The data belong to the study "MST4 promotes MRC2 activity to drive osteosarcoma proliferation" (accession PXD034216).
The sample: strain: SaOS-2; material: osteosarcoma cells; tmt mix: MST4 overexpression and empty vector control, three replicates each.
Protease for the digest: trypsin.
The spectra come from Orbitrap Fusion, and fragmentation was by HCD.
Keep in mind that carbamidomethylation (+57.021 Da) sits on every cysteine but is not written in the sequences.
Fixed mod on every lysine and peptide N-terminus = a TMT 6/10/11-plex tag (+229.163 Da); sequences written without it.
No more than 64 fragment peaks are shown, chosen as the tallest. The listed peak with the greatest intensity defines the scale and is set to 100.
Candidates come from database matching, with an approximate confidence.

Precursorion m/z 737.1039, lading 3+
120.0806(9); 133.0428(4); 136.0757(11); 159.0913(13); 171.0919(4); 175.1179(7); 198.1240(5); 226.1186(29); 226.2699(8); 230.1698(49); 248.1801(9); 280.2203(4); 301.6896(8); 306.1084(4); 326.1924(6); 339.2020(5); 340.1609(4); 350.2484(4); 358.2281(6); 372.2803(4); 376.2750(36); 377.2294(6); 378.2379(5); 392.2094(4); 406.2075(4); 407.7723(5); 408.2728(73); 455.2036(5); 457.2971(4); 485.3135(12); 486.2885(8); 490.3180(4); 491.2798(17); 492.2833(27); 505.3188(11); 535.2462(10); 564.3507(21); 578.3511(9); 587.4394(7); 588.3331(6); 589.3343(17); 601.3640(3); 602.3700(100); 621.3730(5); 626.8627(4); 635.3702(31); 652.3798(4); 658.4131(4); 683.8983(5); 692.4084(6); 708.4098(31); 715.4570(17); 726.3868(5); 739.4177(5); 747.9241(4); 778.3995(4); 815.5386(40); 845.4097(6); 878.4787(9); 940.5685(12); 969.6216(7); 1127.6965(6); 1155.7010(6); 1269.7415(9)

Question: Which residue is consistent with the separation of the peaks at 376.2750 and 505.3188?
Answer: With a residue mass of 129.0426, glutamate (E) matches the gap of 129.0438.

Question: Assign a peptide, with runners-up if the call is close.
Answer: KLDPGWNPQIPEK
How sure: 99%

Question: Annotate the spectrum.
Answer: 159.0913 -> imm. W, 198.1240 -> int(PQ-CO), 226.1186 -> int(PQ), 230.1698 -> tag ion, 301.6896 -> y3++, 339.2020 -> int(PQI), 340.1609 -> int(NPQ), 358.2281 -> y4++, 376.2750 -> y1, 408.2728 -> b3++, 455.2036 -> int(PGWN), 485.3135 -> b5++, 505.3188 -> y2, 578.3511 -> b6++, 587.4394 -> b1, 602.3700 -> y3, 626.8627 -> b7-NH3++, 635.3702 -> b7++, 683.8983 -> b8++, 715.4570 -> y4, 739.4177 -> b9-NH3++, 747.9241 -> b9++, 815.5386 -> b3, 940.5685 -> y6, 969.6216 -> b5, 1127.6965 -> a6, 1155.7010 -> b6, 1269.7415 -> b7

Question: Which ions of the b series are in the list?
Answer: b1, b3, b5, b6, b7, b8 and b9.

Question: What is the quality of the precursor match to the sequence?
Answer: Calculated m/z: 737.1031; error: +1.1 ppm.

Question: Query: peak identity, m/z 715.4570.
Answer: At m/z 715.4570: y4, corresponding to the last 4 residues (IPEK), charge 1+.